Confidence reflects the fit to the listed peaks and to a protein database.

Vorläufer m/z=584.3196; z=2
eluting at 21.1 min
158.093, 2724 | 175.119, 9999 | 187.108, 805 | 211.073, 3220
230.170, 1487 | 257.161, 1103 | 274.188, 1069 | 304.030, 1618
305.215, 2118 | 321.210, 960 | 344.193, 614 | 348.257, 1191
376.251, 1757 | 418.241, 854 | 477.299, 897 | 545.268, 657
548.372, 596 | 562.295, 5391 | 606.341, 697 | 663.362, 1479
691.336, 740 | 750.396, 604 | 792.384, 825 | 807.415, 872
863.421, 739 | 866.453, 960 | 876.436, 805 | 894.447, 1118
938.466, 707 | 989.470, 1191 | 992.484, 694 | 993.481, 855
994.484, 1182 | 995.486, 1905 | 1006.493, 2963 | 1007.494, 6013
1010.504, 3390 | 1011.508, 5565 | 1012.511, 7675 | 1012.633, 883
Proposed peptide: [TMTpro]-ATEGSGSVR (almost certain, 99%)
Modifications: a TMTpro tag on the N-terminus
Formula: C41[13C]7H83N13[15N]2O18
Error: +2.6 ppm
Bond coverage: 8 of 8
Precursor neutral mass: 1166.625 Da
Order not fixed by the main ion series: none
What each peak is:
158.093, 2724 = y1-NH3 | 175.119, 9999 = y1 | 187.108, 805 = internal SV | 211.073, 3220 = none
230.170, 1487 = none | 257.161, 1103 = y2-NH3 | 274.188, 1069 = y2 | 304.030, 1618 = none
305.215, 2118 = tag ion | 321.210, 960 = none | 344.193, 614 = y3-NH3 | 348.257, 1191 = a1
376.251, 1757 = b1 | 418.241, 854 = y4 | 477.299, 897 = b2 | 545.268, 657 = y6-NH3
548.372, 596 = none | 562.295, 5391 = y6 | 606.341, 697 = b3 | 663.362, 1479 = b4
691.336, 740 = y7 | 750.396, 604 = b5 | 792.384, 825 = y8 | 807.415, 872 = b6
863.421, 739 = none | 866.453, 960 = a7 | 876.436, 805 = b7-H2O | 894.447, 1118 = b7
938.466, 707 = none | 989.470, 1191 = none | 992.484, 694 = none | 993.481, 855 = none
994.484, 1182 = none | 995.486, 1905 = none | 1006.493, 2963 = none | 1007.494, 6013 = none
1010.504, 3390 = none | 1011.508, 5565 = none | 1012.511, 7675 = none | 1012.633, 883 = none

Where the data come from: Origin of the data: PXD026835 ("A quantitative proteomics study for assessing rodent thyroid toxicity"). The sample originates from Rattus norvegicus. Sample details: strain: Wistar (RjHan:WI), male; material: liver; fraction: 1. Protein digestion was performed with trypsin. Spectra from Q Exactive HF, fragmentation method HCD.